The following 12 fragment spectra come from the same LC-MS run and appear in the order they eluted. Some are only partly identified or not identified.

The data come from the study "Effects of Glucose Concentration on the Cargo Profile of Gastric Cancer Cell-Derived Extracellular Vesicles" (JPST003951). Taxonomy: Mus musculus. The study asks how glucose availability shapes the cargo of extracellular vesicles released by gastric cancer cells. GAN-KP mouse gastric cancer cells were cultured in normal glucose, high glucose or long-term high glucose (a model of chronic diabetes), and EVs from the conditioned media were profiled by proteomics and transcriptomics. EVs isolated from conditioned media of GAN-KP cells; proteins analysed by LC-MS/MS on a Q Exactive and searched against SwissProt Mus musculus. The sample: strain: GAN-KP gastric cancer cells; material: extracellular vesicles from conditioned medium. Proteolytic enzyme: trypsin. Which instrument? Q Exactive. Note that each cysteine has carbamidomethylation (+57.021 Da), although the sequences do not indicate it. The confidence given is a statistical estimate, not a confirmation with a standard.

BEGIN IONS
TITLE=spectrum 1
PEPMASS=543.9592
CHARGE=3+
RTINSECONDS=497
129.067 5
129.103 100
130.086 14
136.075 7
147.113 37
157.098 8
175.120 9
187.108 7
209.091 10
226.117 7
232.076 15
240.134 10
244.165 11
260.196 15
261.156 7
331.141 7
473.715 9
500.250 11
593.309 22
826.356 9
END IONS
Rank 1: no reliable match

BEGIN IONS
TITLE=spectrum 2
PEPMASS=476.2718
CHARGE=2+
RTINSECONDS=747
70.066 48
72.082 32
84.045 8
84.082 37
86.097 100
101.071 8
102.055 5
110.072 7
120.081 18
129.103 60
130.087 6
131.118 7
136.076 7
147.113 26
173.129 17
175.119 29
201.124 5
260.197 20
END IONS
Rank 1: none found

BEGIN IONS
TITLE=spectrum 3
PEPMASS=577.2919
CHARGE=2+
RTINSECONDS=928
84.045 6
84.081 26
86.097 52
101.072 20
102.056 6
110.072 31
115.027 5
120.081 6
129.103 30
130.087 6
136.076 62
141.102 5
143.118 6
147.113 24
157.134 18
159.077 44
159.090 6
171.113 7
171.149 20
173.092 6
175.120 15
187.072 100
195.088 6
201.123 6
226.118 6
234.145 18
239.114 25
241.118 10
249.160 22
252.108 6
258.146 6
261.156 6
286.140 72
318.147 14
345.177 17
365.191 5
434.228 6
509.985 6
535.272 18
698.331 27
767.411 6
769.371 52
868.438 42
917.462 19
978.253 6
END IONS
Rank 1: DAVVAYTAESK
Estimated confidence: near certain
Mods: none; Mass error: +2.6 ppm; Share of listed intensity explained: 65%; Taxon: Mus musculus
Fragment matches:
ion	m/z
imm E-18	84.045
imm K-17	84.081
imm E	102.056
y(1)-18	129.103
y(1)-17	130.087
imm Y	136.076
internal AV-28	143.118
y(1)	147.113
a(2)	159.077
internal AV	171.113
internal TA	173.092
b(2)	187.072
y(2)	234.145
a(3)	258.146
b(3)	286.140
y(3)-18	345.177
y(4)	434.228
y(5)	535.272
y(6)	698.331
y(7)	769.371
y(8)	868.438

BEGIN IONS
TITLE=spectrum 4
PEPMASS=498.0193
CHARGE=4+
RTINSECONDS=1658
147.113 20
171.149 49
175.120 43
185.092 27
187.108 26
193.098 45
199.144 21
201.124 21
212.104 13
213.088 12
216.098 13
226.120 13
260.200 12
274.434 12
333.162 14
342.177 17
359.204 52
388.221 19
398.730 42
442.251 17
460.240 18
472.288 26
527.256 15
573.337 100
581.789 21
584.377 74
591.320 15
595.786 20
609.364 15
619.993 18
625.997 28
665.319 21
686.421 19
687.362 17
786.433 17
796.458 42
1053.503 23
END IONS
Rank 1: ISDLHRESIDHLTIPSR
Estimated confidence: very likely
Mods: none; Mass error: +2.1 ppm; Share of listed intensity explained: 31%; Taxon: Mus musculus
Fragment matches:
ion	m/z
y(1)	175.120
b(2)	201.124
y(3)-17	342.177
y(3)	359.204
y(4)	472.288
y(5)	573.337
y(16)^3	625.997
y(6)	686.421

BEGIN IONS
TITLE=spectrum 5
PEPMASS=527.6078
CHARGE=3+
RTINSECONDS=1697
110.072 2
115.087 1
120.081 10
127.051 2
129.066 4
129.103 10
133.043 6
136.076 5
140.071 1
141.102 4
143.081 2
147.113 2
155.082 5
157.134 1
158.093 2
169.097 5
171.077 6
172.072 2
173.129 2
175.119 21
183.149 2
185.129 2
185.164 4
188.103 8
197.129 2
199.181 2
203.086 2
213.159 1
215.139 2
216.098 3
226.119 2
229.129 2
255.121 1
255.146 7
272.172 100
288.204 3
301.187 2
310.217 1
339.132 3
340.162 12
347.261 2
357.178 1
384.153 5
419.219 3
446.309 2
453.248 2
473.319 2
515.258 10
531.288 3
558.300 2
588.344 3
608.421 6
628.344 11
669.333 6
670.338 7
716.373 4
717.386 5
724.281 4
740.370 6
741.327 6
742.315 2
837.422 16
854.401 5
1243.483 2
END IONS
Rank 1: ETGNPGGQLVLAGDPR
Estimated confidence: very likely
Mods: none; Mass error: +3.9 ppm; Share of listed intensity explained: 55%; Taxon: Mus musculus
Fragment matches:
ion	m/z
internal AG	129.066
internal PG	155.082
internal LA-28	157.134
y(1)-17	158.093
internal GN	172.072
y(1)	175.119
internal LA	185.129
internal LV-28	185.164
internal LV	213.159
y(2)-17	255.146
y(2)	272.172
internal PGGQ	340.162
internal LAGD	357.178
b(4)-18	384.153
internal PGGQL	453.248
y(5)	515.258
y(6)	628.344
y(15)-18^2	717.386
b(9)	854.401

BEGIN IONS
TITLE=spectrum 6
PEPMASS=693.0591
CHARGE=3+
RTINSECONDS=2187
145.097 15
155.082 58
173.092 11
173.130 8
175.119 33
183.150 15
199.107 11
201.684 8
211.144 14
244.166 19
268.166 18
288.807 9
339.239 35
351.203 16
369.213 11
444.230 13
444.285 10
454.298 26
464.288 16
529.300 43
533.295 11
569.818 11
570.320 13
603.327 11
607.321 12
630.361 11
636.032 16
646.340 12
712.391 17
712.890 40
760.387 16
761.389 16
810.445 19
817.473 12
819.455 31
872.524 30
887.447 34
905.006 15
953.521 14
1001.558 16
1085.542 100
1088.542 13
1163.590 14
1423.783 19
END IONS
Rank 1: ATPGLTLPLKPTPEQTTSPK
Estimated confidence: very likely
Mods: none; Mass error: +4.2 ppm; Share of listed intensity explained: 52%; Taxon: Mus musculus
Fragment matches:
ion	m/z
a(2)	145.097
b(2)-18	155.082
b(2)	173.092
internal LP-28	183.150
internal TP	199.107
internal LP	211.144
y(2)	244.166
internal PGL	268.166
internal PLK	339.239
internal TPGL	369.213
y(8)^2	444.230
y(5)	533.295
y(11)^2	607.321
y(13)^2	712.391
y(15)-18^2	810.445
y(15)^2	819.455
y(8)	887.447
y(10)	1085.542
y(13)	1423.783

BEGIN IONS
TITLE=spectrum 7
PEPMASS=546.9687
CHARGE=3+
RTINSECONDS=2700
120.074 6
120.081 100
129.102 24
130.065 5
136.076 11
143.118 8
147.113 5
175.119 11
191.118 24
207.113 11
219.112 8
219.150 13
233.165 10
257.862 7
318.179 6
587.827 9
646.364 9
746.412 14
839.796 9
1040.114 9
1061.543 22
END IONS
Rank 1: FAVFLSEVSENKLR
Estimated confidence: very likely
Mods: none; Mass error: +4.0 ppm; Share of listed intensity explained: 61%; Taxon: Mus musculus
Fragment matches:
ion	m/z
imm F	120.081
y(1)	175.119
a(2)	191.118
b(2)	219.112
b(3)	318.179
y(10)^2	587.827
y(6)	746.412
y(9)	1061.543

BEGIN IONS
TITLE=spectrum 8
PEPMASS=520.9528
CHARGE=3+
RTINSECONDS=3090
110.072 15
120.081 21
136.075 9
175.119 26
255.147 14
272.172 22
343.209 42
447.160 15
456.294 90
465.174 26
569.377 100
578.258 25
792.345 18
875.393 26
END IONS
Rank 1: (pyro)-QDHTIVDTVLLAPR
Estimated confidence: near certain
Mods: cyclisation to pyroglutamate on the N-terminus; Mass error: +3.7 ppm; Share of listed intensity explained: 93%; Taxon: Mus musculus
Fragment matches:
ion	m/z
imm H	110.072
y(1)	175.119
y(2)-17	255.147
y(2)	272.172
y(3)	343.209
b(4)-18	447.160
y(4)	456.294
b(4)	465.174
y(5)	569.377
b(5)	578.258
b(7)	792.345
b(8)-18	875.393

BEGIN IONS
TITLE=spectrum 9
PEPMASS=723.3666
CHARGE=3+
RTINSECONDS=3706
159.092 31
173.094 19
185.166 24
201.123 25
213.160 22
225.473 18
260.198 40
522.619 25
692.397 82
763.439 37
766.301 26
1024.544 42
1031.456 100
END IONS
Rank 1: ATSRPGCSVDLGGFAGLFDLK
Estimated confidence: very likely
Mods: only the fixed ones; Mass error: +2.2 ppm; Share of listed intensity explained: 65%; Taxon: Mus musculus
Fragment matches:
ion	m/z
b(2)	173.094
y(2)	260.198
y(6)	692.397
y(7)	763.439
y(10)	1024.544
b(10)	1031.456

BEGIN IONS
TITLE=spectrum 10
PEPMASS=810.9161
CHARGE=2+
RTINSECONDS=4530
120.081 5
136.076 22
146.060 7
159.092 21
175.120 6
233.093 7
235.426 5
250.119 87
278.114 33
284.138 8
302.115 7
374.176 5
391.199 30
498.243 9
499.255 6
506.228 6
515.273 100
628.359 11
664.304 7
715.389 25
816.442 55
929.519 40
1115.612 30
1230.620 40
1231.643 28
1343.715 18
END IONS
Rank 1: NYLDWLTSIPWGR
Estimated confidence: near certain
Mods: none; Mass error: +4.9 ppm; Share of listed intensity explained: 90%; Taxon: Mus musculus
Fragment matches:
ion	m/z
imm Y	136.076
imm W	159.092
y(1)	175.120
a(2)	250.119
b(2)	278.114
internal PW	284.138
internal DW	302.115
b(3)-17	374.176
b(3)	391.199
y(4)-17	498.243
b(4)	506.228
y(4)	515.273
y(5)	628.359
y(6)	715.389
y(7)	816.442
y(8)	929.519
y(9)	1115.612
y(10)	1230.620
y(11)	1343.715

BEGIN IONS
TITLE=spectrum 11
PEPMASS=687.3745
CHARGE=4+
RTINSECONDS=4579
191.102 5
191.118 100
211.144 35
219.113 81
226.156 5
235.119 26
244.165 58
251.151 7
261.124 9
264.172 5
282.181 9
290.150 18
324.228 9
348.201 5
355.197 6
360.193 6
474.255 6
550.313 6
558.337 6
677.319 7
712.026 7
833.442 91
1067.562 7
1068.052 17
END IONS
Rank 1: AFAPILPHLAEEVFQHIPYVTEPK
Estimated confidence: very likely
Mods: none; Mass error: +5.8 ppm; Share of listed intensity explained: 91%; Taxon: Mus musculus
Fragment matches:
ion	m/z
a(2)	191.118
internal PI	211.144
b(2)	219.113
y(2)-18	226.156
internal PH	235.119
y(2)	244.165
internal HL	251.151
internal PY	261.124
internal API	282.181
b(3)	290.150
internal PIL	324.228
internal LPH	348.201
y(3)-18	355.197
internal PYV	360.193
y(4)	474.255
internal PILPH	558.337
y(7)	833.442
y(18)^2	1067.562

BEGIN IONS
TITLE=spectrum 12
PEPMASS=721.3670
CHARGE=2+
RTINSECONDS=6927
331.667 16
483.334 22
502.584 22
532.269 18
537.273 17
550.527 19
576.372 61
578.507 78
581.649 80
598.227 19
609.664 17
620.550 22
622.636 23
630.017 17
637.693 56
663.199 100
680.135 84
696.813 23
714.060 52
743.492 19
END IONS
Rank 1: unknown